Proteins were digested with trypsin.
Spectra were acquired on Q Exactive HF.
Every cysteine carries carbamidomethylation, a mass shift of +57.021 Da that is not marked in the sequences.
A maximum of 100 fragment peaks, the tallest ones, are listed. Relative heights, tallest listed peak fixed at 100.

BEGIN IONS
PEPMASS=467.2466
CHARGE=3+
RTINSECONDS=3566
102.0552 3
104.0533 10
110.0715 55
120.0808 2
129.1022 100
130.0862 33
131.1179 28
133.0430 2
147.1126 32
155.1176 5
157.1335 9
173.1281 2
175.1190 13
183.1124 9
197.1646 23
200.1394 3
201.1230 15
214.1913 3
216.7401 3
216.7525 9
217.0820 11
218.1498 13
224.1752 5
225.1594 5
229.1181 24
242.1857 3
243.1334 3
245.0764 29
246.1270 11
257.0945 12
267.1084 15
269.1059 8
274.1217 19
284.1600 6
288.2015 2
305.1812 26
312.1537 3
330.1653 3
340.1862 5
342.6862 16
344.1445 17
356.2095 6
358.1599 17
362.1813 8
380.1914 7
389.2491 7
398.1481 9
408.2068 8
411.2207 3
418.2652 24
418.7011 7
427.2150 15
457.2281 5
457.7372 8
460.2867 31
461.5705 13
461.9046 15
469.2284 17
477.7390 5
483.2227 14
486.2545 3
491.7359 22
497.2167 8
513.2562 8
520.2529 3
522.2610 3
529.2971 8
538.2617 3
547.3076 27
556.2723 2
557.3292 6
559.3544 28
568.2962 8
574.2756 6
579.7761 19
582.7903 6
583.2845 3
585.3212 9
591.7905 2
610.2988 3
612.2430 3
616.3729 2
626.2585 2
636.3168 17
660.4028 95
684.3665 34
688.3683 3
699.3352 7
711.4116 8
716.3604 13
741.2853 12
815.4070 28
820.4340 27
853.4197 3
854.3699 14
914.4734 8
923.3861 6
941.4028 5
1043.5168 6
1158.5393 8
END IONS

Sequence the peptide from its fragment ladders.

A neutral mass of 1398.718 Da follows from the precursor at m/z 467.2466 with charge 3+.

The y ions, taken from the C-terminus, build up from water plus a proton (19.018):
y1 147.1126: +128.0948 = K
y2 218.1498: +71.0372 = A
y3 305.1812: +87.0314 = S
y4 418.2652: +113.0840 = L/I
y5 547.3076: +129.0424 = E
y6 684.3665: +137.0589 = H
y7 815.4070: +131.0405 = M
y8 914.4734: +99.0664 = V
y9 1043.5168: +129.0434 = E
y10 1158.5393: +115.0225 = D
What is left from the last y ion to MH+: 241.19 = a gap (could be K + L/I, in either order)

b-ion ladder, read starting at the N-terminus, from a single proton (1.007):
b2 242.1857: +241.1784 = a gap (could be K + L/I, in either order)
b4 486.2545: +244.0688 = a gap (could be D + E, or M(+15.99) + P, in either order)
b5 585.3212: +99.0667 = V
b6 716.3604: +131.0392 = M
b7 853.4197: +137.0593 = H

Together the steps give (241.1784 Da)DEVMHELSAK, with each open stretch written as its mass. L is written for L/I.

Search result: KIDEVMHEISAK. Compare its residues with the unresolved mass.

KI weighs 241.179, for the gap of 241.1784.
Whole peptide: calculated 1398.718 Da, measured 1398.718.

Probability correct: 99%
Annotated peaks: 102.0552 immonium E, 104.0533 immonium M, 110.0715 immonium H, 129.1022 y1-H2O, 130.0862 y1-NH3, 147.1126 y1, 200.1394 y2-H2O, 201.1230 y2-NH3, 214.1913 a2, 217.0820 int DE-CO, 218.1498 y2, 224.1752 b2-H2O, 225.1594 b2-NH3, 229.1181 int ID, 242.1857 b2, 243.1334 int EI, 245.0764 int DE, 267.1084 int HE, 269.1059 int MH, 284.1600 b5-H2O++, 305.1812 y3, 312.1537 int EIS-H2O, 330.1653 int EIS, 340.1862 b3-NH3, 342.6862 y6++, 344.1445 int DEV, 358.1599 int IDE, 362.1813 int HEI-H2O, 380.1914 int HEI, 398.1481 int MHE, 408.2068 y7++, 418.2652 y4, 418.7011 b7-NH3++, 427.2150 b7++, 457.2281 int IDEV, 457.7372 y8++, 461.5705 precursor-NH3+++, 461.9046 precursor-NH3+++ 13C, 469.2284 b4-NH3, 483.2227 b8-NH3++, 486.2545 b4, 491.7359 b8++, 497.2167 int EVMH, 513.2562 y9-H2O++, 522.2610 y9++, 529.2971 y5-H2O, 547.3076 y5, 557.3292 a5, 568.2962 b5-NH3, 579.7761 y10++, 582.7903 b10-H2O++, 583.2845 b10-NH3++, 585.3212 b5, 591.7905 b10++, 636.3168 y11++, 684.3665 y6, 688.3683 a6, 699.3352 b6-NH3, 716.3604 b6, 815.4070 y7, 853.4197 b7, 914.4734 y8, 1043.5168 y9, 1158.5393 y10
Likely interfering peptide: LCTVATLR (2+, m/z 467.26): 175.1190 y1, 274.1217 b2, 288.2015 y2, 389.2491 y3, 460.2867 y4, 559.3544 y5, 660.4028 y6, 820.4340 y7